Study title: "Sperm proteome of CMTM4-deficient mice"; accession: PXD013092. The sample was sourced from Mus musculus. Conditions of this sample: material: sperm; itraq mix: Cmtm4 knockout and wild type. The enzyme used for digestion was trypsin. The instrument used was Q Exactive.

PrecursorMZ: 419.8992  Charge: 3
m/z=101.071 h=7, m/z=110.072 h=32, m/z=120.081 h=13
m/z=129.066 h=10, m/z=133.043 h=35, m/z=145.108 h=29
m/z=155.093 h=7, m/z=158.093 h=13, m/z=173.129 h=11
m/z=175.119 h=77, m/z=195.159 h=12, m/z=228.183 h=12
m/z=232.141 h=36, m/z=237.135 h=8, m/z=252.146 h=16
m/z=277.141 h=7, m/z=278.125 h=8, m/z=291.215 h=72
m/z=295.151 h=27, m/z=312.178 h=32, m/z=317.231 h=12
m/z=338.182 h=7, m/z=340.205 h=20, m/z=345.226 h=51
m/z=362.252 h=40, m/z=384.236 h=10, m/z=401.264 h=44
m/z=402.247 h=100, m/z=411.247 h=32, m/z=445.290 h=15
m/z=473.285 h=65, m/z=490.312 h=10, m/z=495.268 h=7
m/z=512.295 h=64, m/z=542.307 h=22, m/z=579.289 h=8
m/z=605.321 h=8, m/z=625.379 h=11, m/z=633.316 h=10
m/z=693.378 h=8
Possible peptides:
1. (+144.10)-SIQC(+57.02)LTVHR, 0.99
Calculated mass: 1256.6781 Da | Error: -1.9 ppm | Bonds covered: 8 of 8 | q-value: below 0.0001 | From protein: WD repeat-containing protein 1 (Wdr1, O88342) | Species: Mus musculus | Neutral mass: 1256.676 Da | Order taken from the database: none
Fragment annotation: y1 (175.119); b3 (473.285); y4 (512.295); b2 (345.226); b1 (232.141); immonium C(cam) (133.043); y2 (312.178); y3 (411.247); immonium H (110.072); whole tag (145.108); y2-NH3 (295.151); a3 (445.290); y1-NH3 (158.093); a2 (317.231); y5 (625.379); b4 (633.316); internal-VH (237.135); a4 (605.321); internal-TVH (338.182); immonium Q (101.071); y4-NH3 (495.268)